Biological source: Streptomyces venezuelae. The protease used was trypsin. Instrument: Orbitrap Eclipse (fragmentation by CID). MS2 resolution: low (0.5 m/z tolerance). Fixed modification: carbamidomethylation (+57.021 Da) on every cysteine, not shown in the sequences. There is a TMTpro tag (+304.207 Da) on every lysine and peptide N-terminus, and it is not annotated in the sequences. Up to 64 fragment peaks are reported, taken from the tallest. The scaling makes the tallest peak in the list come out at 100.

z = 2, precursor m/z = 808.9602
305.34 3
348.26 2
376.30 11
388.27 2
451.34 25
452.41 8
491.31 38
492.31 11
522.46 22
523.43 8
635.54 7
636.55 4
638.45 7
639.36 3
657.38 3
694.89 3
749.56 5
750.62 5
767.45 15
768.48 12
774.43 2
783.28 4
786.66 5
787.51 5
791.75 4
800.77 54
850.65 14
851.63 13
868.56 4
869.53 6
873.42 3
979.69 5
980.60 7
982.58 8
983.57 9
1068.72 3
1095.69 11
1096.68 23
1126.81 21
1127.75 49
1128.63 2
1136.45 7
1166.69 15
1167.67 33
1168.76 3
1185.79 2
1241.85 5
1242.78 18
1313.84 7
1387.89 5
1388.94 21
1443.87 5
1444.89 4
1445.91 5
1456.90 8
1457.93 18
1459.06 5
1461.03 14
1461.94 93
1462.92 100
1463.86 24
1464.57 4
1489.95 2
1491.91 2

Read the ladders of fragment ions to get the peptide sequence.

At charge 2+, a precursor m/z of 808.9602 gives a neutral mass of 1615.906 Da.

With water plus a proton (19.018) as the starting point, the y ladder from the C-terminus reads:
y1 451.34: +432.32 = K(+304.21)
y2 522.46: +71.12 = A
y3 635.54: +113.08 = L/I
y5 850.65: +215.11 = possibly N + T, or Q + S (order not shown)
y6 979.69: +129.04 = E
y7 1126.81: +147.12 = F
y8 1241.85: +115.04 = D
MH+ exceeds the last y ion by 375.06, corresponding to A with the terminal +304.21

b ladder as read from the N-terminus, with a proton (1.007) as the base:
b1 376.30: +375.29 = A with the terminal +304.21
b2 491.31: +115.01 = D
b3 638.45: +147.14 = F
b4 767.45: +129.00 = E
b5 868.56: +101.11 = T
b6 982.58: +114.02 = N
b7 1095.69: +113.11 = L/I
b8 1166.69: +71.00 = A
What remains between the final b ion and the whole peptide (MH+, less water)? 432.21 = K(+304.21)

The peptide ADFETNLAK is the match, with a theoretical mass of 1615.907 Da. Note that the steps do not separate L from I.

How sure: 99%
Assignments:
491.31 b2
451.34 y1
522.46 y2
1126.81 y7
767.45 b4
1166.69 b8
850.65 y5
1095.69 b7
492.31 b2 13C
376.30 b1
523.43 y2 13C
452.41 y1 13C
982.58 b6
638.45 b3
635.54 y3
1241.85 y8
979.69 y6
868.56 b5
639.36 b3 13C
348.26 a1